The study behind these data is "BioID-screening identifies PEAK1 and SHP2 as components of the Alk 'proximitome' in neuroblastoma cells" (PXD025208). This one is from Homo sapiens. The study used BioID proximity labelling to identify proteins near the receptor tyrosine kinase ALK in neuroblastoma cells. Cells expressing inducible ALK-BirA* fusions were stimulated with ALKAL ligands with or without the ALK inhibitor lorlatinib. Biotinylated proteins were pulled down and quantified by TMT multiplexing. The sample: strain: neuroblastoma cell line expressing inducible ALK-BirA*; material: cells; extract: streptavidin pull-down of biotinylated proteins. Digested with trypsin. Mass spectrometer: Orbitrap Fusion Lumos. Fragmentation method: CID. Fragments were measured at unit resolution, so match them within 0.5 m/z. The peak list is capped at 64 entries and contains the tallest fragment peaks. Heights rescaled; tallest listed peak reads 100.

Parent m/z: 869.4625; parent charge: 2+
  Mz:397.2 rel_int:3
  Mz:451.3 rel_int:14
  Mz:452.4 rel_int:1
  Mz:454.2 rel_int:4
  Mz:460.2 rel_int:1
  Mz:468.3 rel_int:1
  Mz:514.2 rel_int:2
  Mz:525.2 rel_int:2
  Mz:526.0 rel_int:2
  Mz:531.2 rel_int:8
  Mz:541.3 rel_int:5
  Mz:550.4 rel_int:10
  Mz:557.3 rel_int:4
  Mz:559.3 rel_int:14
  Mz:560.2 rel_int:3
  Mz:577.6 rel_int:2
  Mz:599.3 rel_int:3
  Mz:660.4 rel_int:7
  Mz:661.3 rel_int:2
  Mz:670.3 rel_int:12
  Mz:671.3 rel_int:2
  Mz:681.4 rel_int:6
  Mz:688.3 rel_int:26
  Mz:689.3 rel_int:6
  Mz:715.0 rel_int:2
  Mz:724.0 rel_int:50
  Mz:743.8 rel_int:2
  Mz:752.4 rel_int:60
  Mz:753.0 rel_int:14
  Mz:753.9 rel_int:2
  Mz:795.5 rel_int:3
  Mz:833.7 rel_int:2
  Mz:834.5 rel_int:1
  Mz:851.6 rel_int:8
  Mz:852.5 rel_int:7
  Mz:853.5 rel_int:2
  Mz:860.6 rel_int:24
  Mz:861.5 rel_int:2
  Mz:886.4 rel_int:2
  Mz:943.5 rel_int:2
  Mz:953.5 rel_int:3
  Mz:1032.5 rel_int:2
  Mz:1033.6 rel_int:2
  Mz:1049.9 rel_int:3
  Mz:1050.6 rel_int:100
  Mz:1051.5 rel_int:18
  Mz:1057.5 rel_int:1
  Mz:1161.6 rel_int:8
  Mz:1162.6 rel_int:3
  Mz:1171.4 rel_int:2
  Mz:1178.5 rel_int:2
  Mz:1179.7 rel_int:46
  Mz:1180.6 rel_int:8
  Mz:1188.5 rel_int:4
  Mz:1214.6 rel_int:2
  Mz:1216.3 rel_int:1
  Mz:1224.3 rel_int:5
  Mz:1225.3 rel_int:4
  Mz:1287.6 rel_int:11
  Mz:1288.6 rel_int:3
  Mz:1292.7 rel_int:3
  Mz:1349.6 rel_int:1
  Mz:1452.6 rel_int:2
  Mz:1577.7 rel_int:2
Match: AYGPGIEPTGNMVK(+304.21)
Estimated probability: 0.99
Modifications: a TMTpro tag on K14
Formula: C71[13C]7H125N17[15N]2O23S
Calculated mass: 1736.9092 Da
Error: +0.7 ppm
Intensity explained: 82%
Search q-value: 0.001
Species: Homo sapiens
Observed mass: 1736.910 Da
Identified fragments:
1050.6 y7
752.4 y12^2
724.0 y11^2
1179.7 y8
688.3 b7
860.6 parent-H2O^2
1051.5 y7 iso1
451.3 y1
559.3 b6
670.3 b7-H2O
1287.6 b13
550.4 y2
531.2 a6
1180.6 y8 iso1
1161.6 y8-H2O
660.4 a7
689.3 b7 iso1
681.4 y3
541.3 b6-H2O
1188.5 b12
1288.6 b13 iso1
795.5 y4
953.5 y6
1292.7 y9
560.2 b6 iso1
1171.4 b12-NH3
886.4 b9
671.3 b7-H2O iso1
943.5 b10
452.4 y1 iso1